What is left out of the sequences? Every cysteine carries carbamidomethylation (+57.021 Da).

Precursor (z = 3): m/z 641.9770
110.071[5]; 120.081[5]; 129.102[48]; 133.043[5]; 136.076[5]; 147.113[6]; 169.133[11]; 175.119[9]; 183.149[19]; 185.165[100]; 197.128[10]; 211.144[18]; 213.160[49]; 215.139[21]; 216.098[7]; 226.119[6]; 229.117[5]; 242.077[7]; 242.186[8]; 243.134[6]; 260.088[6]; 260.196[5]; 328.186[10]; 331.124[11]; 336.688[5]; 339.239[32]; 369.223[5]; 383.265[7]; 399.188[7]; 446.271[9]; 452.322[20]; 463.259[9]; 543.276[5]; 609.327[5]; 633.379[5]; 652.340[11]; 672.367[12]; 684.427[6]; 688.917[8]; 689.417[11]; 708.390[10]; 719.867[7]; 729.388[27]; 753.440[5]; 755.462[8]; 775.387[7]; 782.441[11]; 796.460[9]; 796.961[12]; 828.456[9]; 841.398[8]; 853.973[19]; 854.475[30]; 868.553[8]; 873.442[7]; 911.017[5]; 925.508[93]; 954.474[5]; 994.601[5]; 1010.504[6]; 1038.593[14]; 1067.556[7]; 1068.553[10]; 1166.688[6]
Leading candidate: KLPQEDMCDVVEGYIK, probability 0.90
Modified residues: only the fixed ones
Molecular formula: C83H134N20O28S2
Calculated mass: 1922.9118 Da
Error: -1.4 ppm
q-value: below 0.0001
Protein match: Nucleolar pre-ribosomal-associated protein 1 (Urb1, Q571H0)
Protein positions: 58-73
Protein's organism: Mus musculus
Neutral mass: 1922.909 Da
Fragment annotation:
y1-H2O	129.102
imm(C(cam))	133.043
imm(Y)	136.076
y1	147.113
b2	242.186
y2	260.196
b3	339.239
y4-NH3	463.259
y5	609.327
y6	708.390

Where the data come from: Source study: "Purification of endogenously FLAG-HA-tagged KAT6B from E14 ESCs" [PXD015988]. The sample derives from Mus musculus. Sample conditions: strain: E14 embryonic stem cells; material: nuclear extract; genotype: endogenous N-terminal FLAG-HA-tagged Kat6b; treatment: FLAG affinity purification, bait KAT6B; extract: anti-FLAG pull-down eluate, in-gel trypsin digest. For digestion, trypsin was used. MS2 spectra: HCD, acquired on Orbitrap Fusion Lumos.